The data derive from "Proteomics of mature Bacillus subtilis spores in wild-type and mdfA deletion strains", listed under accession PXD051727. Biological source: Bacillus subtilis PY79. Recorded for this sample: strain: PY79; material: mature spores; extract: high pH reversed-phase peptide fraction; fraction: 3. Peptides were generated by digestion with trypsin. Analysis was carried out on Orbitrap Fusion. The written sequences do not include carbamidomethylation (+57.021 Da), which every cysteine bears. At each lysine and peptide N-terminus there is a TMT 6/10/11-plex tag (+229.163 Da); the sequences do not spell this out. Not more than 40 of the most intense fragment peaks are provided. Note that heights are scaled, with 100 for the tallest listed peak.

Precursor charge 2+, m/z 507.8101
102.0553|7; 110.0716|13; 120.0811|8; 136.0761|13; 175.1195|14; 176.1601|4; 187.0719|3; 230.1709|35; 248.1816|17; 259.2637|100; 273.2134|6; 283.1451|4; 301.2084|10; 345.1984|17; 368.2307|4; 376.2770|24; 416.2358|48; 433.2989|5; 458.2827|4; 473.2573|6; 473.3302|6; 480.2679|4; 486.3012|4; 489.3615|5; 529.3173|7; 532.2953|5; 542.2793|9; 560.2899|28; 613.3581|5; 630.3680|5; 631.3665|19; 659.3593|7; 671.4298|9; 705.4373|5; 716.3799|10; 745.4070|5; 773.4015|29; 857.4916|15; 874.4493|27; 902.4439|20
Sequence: DIATPIR
Confidence: strong
Close rivals: none in contention
Mods: only the fixed ones | Molecular formula: C42[13C]4H80N11[15N]O13 | Error: -1.6 ppm | Share of listed intensity explained: 16% | Bonds covered: 5 of 6 | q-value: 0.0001 | Protein's organism: Bacillus subtilis | Observed mass: 1013.606 Da | Order not fixed by the main ion series: P5-I6
Assigned peaks: 175.1195 y1, 486.3012 y4, 345.1984 b1, 458.2827 b2, 529.3173 b3, 630.3680 b4, 368.2307 y3-NH3, 230.1709 intact tag